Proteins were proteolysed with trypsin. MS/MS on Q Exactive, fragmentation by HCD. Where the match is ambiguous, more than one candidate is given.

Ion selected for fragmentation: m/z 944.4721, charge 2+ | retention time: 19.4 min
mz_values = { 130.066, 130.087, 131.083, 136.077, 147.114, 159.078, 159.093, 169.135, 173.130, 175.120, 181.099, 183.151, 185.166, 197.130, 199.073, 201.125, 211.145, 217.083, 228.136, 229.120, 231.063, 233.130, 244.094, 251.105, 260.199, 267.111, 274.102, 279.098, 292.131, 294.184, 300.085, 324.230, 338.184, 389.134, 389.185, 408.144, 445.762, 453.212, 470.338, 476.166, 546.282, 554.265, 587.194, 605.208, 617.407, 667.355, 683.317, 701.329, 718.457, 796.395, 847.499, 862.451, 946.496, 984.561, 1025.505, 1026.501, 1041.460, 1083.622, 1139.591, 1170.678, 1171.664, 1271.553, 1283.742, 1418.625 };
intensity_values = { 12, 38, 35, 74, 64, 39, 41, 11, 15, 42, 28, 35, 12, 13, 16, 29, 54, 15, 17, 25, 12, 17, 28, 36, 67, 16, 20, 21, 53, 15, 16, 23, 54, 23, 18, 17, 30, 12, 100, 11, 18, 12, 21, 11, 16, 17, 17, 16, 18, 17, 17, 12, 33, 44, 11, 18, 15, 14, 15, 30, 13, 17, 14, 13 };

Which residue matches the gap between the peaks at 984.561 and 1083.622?
The spacing comes out at 99.061. That corresponds to valine (V), residue mass 99.068.

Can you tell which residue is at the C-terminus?
Lysine, K.

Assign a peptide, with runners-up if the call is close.
1. SADDSELSVHETFPLLK - very high, 99%

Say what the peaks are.
mz,ion
130.087,y1-NH3
131.083,a2
147.114,y1
159.078,b2
260.199,y2
274.102,b3
324.230,internal PLL
389.134,b4
453.212,internal SVHE
470.338,y4
476.166,b5
587.194,b6-H2O
605.208,b6
617.407,y5
718.457,y6
847.499,y7
984.561,y8
1041.460,b10
1083.622,y9
1271.553,b12
1283.742,y11
1418.625,b13

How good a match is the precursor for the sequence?
The computed m/z is 944.4704; the error is therefore +1.8 ppm.